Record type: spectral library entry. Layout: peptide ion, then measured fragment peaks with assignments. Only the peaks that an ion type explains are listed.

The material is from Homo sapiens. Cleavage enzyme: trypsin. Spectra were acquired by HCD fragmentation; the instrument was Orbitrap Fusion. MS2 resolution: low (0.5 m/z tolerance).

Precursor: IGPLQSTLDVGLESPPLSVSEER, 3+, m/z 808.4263
[507.47, 1.00] (y9++)
[1013.53, 0.87] (y9)
[916.49, 0.54] (y8)
[1014.53, 0.48] (y9 M+1)
[1100.55, 0.38] (y10)
[1081.62, 0.37] (b11)
[1082.61, 0.24] (b11 M+1)
[917.53, 0.24] (y8 M+1)
[1101.60, 0.22] (y10 M+1)
[925.51, 0.20] (b9)
[541.63, 0.20] (b11++)
[706.41, 0.18] (y6)
[1229.61, 0.17] (y11)
[1024.60, 0.15] (b10)
[520.30, 0.13] (y4)
[550.79, 0.13] (y10++)
[171.09, 0.13] (b2)
[304.21, 0.11] (y2)
[310.21, 0.11] (y5++)
[1230.53, 0.11] (y11 M+1)
[1194.65, 0.11] (b12)
[217.14, 0.10] (y3++)
[463.35, 0.07] (b9++)
Match probability: 99%

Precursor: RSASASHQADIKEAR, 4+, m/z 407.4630
[375.22, 1.00] (y3)
[129.15, 0.98] (a1)
[503.30, 0.77] (y4)
[506.42, 0.68] (b10++)
[246.14, 0.50] (y2)
[413.35, 0.49] (b8++)
[560.31, 0.48] (b6)
[308.85, 0.33] (y5++)
[175.13, 0.29] (y1)
[697.34, 0.29] (b7)
[252.27, 0.25] (y4++)
[504.29, 0.22] (y4 M+1)
[473.26, 0.21] (b5)
[448.87, 0.20] (b9++)
[532.34, 0.20] (a6)
[315.21, 0.19] (b3)
[402.14, 0.18] (b4)
[349.07, 0.18] (b7++)
[542.30, 0.16] (b6-H2O)
[698.35, 0.13] (b7 M+1)
[297.17, 0.10] (b3-H2O)
[158.08, 0.09] (y1-NH3 or b3++)
[802.54, 0.08] (y7)
[616.35, 0.07] (y5)
[930.51, 0.06] (y8)
[680.23, 0.05] (b7-NH3)
[731.38, 0.04] (y6)
[931.45, 0.03] (y8 M+1)
[1011.50, 0.03] (b10)
[803.53, 0.03] (y7 M+1)
[913.52, 0.02] (y8-NH3)
[714.34, 0.01] (y6-NH3)
Match probability: 99%

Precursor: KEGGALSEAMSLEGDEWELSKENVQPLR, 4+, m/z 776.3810
[965.20, 1.00] (y16++)
[900.65, 0.91] (y15++)
[1065.22, 0.69] (y18++)
[1183.67, 0.63] (y10)
[843.46, 0.60] (b9)
[1184.70, 0.56] (y10 M+1)
[1021.73, 0.51] (y17++)
[385.26, 0.36] (y3)
[270.19, 0.35] (y2-H2O)
[175.10, 0.34] (y1)
[772.38, 0.33] (b8)
[513.38, 0.31] (y4)
[1070.57, 0.31] (y9)
[1043.48, 0.28] (b11-H2O)
[974.55, 0.28] (b10)
[1130.79, 0.27] (y19++)
[814.60, 0.25] (y13++)
[844.44, 0.24] (b9 M+1)
[159.04, 0.22] (immonium W)
[592.62, 0.21] (y10++)
[643.44, 0.18] (b7)
[657.15, 0.15] (y11++)
[556.32, 0.14] (b6)
[1174.58, 0.13] (b12)
[422.22, 0.11] (b9++)
Match probability: 99%

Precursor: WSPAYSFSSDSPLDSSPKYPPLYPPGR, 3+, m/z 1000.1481
[1197.90, 1.00] (y22++)
[909.53, 0.99] (y25+++)
[896.56, 0.78] (y8)
[1080.85, 0.76] (y20++)
[1279.39, 0.57] (y23++)
[1154.34, 0.54] (y21++)
[897.61, 0.53] (y8 M+1)
[426.32, 0.42] (y4)
[936.22, 0.41] (y17++)
[1363.47, 0.31] (y25++)
[1037.31, 0.31] (y19++)
[1314.93, 0.26] (y24++)
[892.64, 0.20] (y16++)
[993.77, 0.19] (y18++)
[136.09, 0.19] (immonium Y)
[448.95, 0.18] (y8++)
[159.08, 0.17] (immonium W)
[274.16, 0.15] (b2)
[1284.64, 0.15] (y11)
[1406.76, 0.15] (y26++)
[256.12, 0.14] (b2-H2O)
[427.31, 0.13] (y4 M+1)
[1285.76, 0.13] (y11 M+1)
[605.32, 0.13] (b5)
[442.23, 0.12] (b4)
[1353.67, 0.11] (y12-H2O)
[1354.70, 0.11] (y12-H2O M+1)
[799.48, 0.10] (y7)
[246.21, 0.10] (a2)
Match probability: 99%